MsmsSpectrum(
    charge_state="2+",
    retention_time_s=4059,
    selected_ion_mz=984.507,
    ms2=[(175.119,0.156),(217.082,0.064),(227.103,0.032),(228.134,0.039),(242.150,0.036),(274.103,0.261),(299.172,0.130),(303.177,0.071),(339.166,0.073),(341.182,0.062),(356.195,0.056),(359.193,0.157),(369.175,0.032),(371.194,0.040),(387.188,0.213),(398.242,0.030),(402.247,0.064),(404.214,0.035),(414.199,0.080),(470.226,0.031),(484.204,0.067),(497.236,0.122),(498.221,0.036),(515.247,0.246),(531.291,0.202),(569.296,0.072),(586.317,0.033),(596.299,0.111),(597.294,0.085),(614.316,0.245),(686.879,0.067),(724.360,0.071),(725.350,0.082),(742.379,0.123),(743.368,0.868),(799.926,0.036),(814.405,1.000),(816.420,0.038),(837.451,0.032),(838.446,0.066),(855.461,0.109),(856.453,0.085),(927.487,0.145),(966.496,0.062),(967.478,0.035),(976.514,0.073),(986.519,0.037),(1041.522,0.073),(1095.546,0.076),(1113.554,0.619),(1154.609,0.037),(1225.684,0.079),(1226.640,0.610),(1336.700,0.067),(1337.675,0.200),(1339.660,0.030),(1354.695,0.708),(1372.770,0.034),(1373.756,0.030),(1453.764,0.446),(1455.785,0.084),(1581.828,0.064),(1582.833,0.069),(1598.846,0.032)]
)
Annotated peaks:
175.119 → y1
217.082 → b2
228.134 → internal QV
242.150 → internal LQ
274.103 → b3
299.172 → internal GLQ
303.177 → y2
356.195 → internal QVQ
359.193 → a4
369.175 → b4-H2O
371.194 → internal QLE
387.188 → b4
398.242 → internal GLQV
402.247 → y3
414.199 → internal DGLQ
497.236 → b5-H2O
498.221 → b5-NH3
515.247 → b5
531.291 → y4
586.317 → a6
596.299 → b6-H2O
597.294 → b6-NH3
614.316 → b6
724.360 → b7-H2O
725.350 → b7-NH3
742.379 → b7
743.368 → y6
814.405 → y7
837.451 → b8-H2O
855.461 → b8
927.487 → y8
966.496 → b9-H2O
967.478 → b9-NH3
1041.522 → b10
1095.546 → y10-H2O
1113.554 → y10
1154.609 → b11
1226.640 → y11
1337.675 → y12-NH3
1354.695 → y12
1453.764 → y13
1581.828 → y14
1582.833 → y14 13C
Rank 1: TDGLQVQLEGIAPDEVQR
Estimated probability: 0.99
Next best: n/a
Elemental formula: C83H138N24O31
Calculated mass: 1966.9960 Da
Explained intensity: 88%
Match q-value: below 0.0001
Source protein: OmpA/MotB domain protein (Pden_0626, A1AZP4)
Species: Paracoccus denitrificans
Neutral mass: 1966.999 Da

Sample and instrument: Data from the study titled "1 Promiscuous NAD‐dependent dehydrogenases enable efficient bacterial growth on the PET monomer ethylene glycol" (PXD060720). In terms of species, the sample is from Paracoccus denitrificans SD1. Conditions of this sample: material: cells. Cleaved with trypsin. These are HCD spectra acquired on Orbitrap Exploris 480.